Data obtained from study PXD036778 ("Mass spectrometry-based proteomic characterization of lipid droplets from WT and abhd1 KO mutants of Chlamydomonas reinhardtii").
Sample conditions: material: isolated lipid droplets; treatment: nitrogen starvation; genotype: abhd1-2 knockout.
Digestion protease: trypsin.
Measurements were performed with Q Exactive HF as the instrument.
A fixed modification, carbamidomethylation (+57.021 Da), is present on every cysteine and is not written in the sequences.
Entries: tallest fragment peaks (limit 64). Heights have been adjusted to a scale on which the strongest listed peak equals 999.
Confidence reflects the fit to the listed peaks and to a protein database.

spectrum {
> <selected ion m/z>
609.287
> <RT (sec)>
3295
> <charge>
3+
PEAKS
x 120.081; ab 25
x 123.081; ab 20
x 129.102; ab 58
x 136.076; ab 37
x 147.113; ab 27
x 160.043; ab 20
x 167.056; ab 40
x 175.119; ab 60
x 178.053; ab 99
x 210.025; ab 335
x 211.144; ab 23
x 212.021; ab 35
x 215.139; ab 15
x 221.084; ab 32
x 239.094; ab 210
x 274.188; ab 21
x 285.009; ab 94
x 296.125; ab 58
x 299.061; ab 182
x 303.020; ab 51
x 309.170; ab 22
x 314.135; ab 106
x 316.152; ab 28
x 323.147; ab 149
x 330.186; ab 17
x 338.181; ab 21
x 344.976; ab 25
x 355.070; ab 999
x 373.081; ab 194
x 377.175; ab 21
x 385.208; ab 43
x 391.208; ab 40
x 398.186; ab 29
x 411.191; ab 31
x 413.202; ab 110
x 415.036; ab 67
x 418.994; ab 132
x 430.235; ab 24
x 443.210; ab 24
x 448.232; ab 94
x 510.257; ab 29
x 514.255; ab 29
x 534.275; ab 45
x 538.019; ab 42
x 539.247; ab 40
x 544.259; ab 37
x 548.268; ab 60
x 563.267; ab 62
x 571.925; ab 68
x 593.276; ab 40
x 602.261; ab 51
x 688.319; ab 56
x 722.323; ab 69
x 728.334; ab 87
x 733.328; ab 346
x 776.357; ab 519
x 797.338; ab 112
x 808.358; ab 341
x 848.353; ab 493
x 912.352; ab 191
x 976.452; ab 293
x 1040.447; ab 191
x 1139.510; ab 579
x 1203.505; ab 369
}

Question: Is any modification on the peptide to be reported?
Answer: Yes, report oxidation on M11.

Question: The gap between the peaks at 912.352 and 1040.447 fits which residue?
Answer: Taking the difference yields 128.095, in agreement with lysine (K), residue mass 128.095.

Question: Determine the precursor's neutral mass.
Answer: 1824.839 Da [(m/z − 1.00728) × 3].

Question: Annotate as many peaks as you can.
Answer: y9-CH4SO (1139.51); y13-CH4SO²⁺ (776.36); y7-CH4SO (848.35); y9 (1203.51); y6-CH4SO (733.33); y13²⁺ (808.36); y8-CH4SO (976.45); y8 (1040.45); y7 (912.35); y6 (797.34); y3 (448.23); y4 (563.27); y1 (175.12); y9²⁺ (602.26); immonium Y (136.08); b2 (211.14)

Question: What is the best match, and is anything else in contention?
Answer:
1) LPPSEVYKDSM[Oxidation]DCIR (prob. 99%)